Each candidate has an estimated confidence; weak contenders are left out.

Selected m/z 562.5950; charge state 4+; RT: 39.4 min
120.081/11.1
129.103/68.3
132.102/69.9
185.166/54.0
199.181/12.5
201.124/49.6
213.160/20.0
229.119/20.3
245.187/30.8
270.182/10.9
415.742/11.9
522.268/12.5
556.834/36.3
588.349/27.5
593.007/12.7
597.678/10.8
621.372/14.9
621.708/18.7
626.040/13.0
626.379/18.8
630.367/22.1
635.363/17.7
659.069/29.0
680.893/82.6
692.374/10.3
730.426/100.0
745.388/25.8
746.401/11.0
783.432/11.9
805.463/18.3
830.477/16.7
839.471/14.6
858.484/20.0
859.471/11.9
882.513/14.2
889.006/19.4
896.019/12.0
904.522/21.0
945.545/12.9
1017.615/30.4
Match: VLGLHDVGLLKPGYKADIILI (90%)
Monoisotopic mass: 2246.3402 Da; Intensity explained: 27%; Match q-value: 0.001; Measured neutral mass: 2246.351 Da; Specificity: one end was not made by the enzyme
Identified fragments: y1 at 132.102 | a2 at 185.166 | b2 at 213.160 | y2 at 245.187 | b3 at 270.182 | b17^3 at 593.007 | b17^2 at 889.006 | b9 at 904.522 | b18^2 at 945.545 | b10 at 1017.615

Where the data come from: Species sampled: Desulfofundulus sp. TPOSR. Sample details: strain: TPOSR (DSM 110707); genome: GCF_011393055.1; material: cells; treatment: lactate (20 mM) as electron donor; time: mid-exponential phase. Enzyme: trypsin. Peptides were fragmented with HCD and the spectra were recorded on Orbitrap Exploris 480.